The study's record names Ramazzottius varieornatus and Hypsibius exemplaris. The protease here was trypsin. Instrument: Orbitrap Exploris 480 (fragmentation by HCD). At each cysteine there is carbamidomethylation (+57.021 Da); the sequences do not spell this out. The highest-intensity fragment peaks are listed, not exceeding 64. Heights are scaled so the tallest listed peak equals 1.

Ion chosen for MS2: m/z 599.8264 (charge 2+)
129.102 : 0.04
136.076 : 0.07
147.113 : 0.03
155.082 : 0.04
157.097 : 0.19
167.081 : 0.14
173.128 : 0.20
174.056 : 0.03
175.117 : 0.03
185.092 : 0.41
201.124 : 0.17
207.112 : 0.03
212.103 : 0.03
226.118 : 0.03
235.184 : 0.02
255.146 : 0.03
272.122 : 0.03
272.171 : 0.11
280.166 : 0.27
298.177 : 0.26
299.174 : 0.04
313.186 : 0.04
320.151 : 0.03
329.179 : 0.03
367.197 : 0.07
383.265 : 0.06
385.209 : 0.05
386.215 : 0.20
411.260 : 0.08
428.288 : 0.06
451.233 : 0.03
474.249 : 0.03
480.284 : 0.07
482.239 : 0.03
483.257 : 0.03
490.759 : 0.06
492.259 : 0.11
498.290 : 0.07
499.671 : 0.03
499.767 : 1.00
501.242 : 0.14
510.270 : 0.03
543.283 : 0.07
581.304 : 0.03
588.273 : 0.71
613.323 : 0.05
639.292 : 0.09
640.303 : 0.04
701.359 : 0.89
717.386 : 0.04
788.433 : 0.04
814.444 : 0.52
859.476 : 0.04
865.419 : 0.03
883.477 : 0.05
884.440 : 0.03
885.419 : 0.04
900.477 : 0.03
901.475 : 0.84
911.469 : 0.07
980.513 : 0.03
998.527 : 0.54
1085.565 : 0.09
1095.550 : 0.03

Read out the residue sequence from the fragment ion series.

Taking the precursor at m/z 599.8264 with its charge of 2+, we get a neutral mass of 1197.638 Da.

The y ladder begins at 19.018 (water plus a proton) and is read from the C-terminus:
y1 175.117: +156.099 = R
y2 272.171: +97.054 = P
y3 386.215: +114.044 = N
y4 501.242: +115.027 = D
y5 588.273: +87.031 = S
y6 701.359: +113.086 = L/I
y7 814.444: +113.085 = L/I
y8 901.475: +87.031 = S
y9 998.527: +97.052 = P
y10 1085.565: +87.038 = S
MH+ exceeds the last y ion by 113.08, corresponding to L/I

Reading from the N-terminal end, the b series starts at a proton (1.007):
b2 201.124: +200.117 = a gap, perhaps L/I + S, or T + V
b3 298.177: +97.053 = P
b4 385.209: +87.032 = S
b5 498.290: +113.081 = L/I

The peptide LSPSLLSDNPR is the match, with a theoretical mass of 1197.635 Da. The ladders do not distinguish L from I.

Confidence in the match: confident
Interpreted peaks: 175.117 y1 | 272.171 y2 | 386.215 y3 | 501.242 y4 | 588.273 y5 | 701.359 y6 | 814.444 y7 | 901.475 y8 | 998.527 y9 | 499.767 y9^2 | 1085.565 y10 | 543.283 y10^2 | 201.124 b2 | 298.177 b3 | 385.209 b4 | 498.290 b5 | 255.146 y2-17 | 884.440 y8-17 | 980.513 y9-18 | 490.759 y9-18^2 | 280.166 b3-18 | 367.197 b4-18 | 480.284 b5-18 | 173.128 a2 | 157.097 internal-SP-28 | 167.081 internal-SP-18 | 185.092 internal-SP | 212.103 internal-NP | 272.122 internal-SPS | 411.260 internal-PSLL | 613.323 internal-PSLLSD